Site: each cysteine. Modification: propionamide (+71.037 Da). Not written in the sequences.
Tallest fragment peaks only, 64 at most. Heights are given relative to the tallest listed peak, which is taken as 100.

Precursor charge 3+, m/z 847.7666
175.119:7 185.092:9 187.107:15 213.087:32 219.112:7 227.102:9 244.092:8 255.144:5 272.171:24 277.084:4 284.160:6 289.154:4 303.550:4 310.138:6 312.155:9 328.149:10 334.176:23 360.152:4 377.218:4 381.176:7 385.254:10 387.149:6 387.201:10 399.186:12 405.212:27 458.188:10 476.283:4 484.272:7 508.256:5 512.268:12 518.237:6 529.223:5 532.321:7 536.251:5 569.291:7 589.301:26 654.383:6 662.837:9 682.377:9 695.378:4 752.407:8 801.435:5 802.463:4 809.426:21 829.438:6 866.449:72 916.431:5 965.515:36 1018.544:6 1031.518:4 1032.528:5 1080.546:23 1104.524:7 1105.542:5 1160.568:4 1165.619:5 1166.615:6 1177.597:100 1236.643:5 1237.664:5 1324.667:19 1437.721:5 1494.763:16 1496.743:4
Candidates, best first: {"SVFAMPETAIGLFPDVGGGYFLPR": 0.99}
Chemical formula: C120H177N27O32S
Calculated mass: 2540.2774 Da
Error: +0.2 ppm
Cleavages seen: 18 of 23
Protein's organism: Bos taurus
Marked peaks: 175.12 y1, 272.17 y2, 385.25 y3, 532.32 y4, 695.38 y5, 752.41 y6, 809.43 y7, 866.45 y8, 965.52 y9, 1080.55 y10, 1177.60 y11, 589.30 y11²⁺, 1324.67 y12, 662.84 y12²⁺, 1494.76 y14, 187.11 b2, 334.18 b3, 405.21 b4, 536.25 b5, 1104.52 b11, 255.14 y2-NH3, 1160.57 y11-NH3, 387.20 b4-H2O, 518.24 b5-H2O, 916.43 b9-H2O, 377.22 a4, 508.26 a5, 185.09 internal PD-CO, 213.09 internal PD, 219.11 internal FA, 227.10 internal PE, 310.14 internal PET-H2O, 312.16 internal PDV, 328.15 internal PET, 360.15 internal FPD, 399.19 internal PETA, 512.27 internal PETAI, 569.29 internal PETAIG

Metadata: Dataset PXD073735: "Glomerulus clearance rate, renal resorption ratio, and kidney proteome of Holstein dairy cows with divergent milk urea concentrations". The sample was prepared from Bos taurus. The sample: strain: German Holstein; material: kidney cortex and medulla; medium: total mixed ration, 15% crude protein. The sample was digested using trypsin. The mass spectrometer was Q Exactive HF.